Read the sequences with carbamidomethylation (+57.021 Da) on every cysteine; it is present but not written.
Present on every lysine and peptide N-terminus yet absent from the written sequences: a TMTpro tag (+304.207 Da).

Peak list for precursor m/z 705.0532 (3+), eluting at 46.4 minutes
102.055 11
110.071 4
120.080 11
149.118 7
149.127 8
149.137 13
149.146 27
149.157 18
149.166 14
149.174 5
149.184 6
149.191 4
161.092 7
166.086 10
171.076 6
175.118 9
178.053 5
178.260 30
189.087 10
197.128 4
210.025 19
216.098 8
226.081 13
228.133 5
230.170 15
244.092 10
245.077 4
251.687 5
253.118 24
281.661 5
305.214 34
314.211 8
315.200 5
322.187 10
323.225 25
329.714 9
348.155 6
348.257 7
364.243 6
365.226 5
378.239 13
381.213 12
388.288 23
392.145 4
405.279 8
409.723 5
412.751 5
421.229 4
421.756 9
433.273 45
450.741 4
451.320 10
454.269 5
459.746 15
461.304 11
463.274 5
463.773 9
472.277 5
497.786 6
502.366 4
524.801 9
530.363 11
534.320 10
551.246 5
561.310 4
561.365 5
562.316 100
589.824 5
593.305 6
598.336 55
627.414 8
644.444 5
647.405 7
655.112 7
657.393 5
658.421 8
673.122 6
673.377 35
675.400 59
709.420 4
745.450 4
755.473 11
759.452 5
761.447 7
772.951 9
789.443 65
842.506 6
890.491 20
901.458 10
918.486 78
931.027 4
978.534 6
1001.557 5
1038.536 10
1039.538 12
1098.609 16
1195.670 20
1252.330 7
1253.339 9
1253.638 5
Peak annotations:
* 562.316 = b2
* 918.486 = b5
* 789.443 = b4
* 675.400 = b3
* 598.336 = y8^2+
* 433.273 = b1
* 305.214 = intact tag
* 253.118 = y2
* 1195.670 = y8
* 890.491 = a5
* 1098.609 = y7
* 226.081 = internal NE-H2O
* 120.080 = immonium F
* 102.055 = immonium E
* 755.473 = internal PPKQ
* 530.363 = internal PK
* 244.092 = internal NE
* 189.087 = internal ST
* 534.320 = a2
* 166.086 = y1
* 901.458 = b5-NH3
* 772.951 = b8^2+
* 405.279 = a1
* 627.414 = internal PPK
* 658.421 = internal PKQ
* 216.098 = internal QS
* 161.092 = internal ST-CO
* 761.447 = a4
* 647.405 = a3
* 842.506 = internal PPKQS
* 171.076 = internal ST-H2O
* 589.824 = y8-NH3^2+
* 561.365 = internal KQ
* 551.246 = y5-H2O
* 1001.557 = y6
* 657.393 = b3-H2O
* 228.133 = internal LN
* 502.366 = internal PK-CO
* 931.027 = b11^2+
* 745.450 = internal PKQS
Rank 1: QELNEPPKQSTSF, 99%
Molecular formula: C81[13C]14H151N19[15N]4O30
Calculated mass: 2112.1348 Da
Precursor error: +1.4 ppm
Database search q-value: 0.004
Protein's organism: Mus musculus
Precursor neutral mass: 2112.138 Da
Residues the ladder does not order: Q9-T11

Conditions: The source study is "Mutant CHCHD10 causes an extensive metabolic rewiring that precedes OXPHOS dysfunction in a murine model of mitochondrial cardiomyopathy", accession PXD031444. The sample derives from Mus musculus. Proteins were digested with trypsin. Spectra were acquired by HCD fragmentation; the instrument was Orbitrap Fusion Lumos.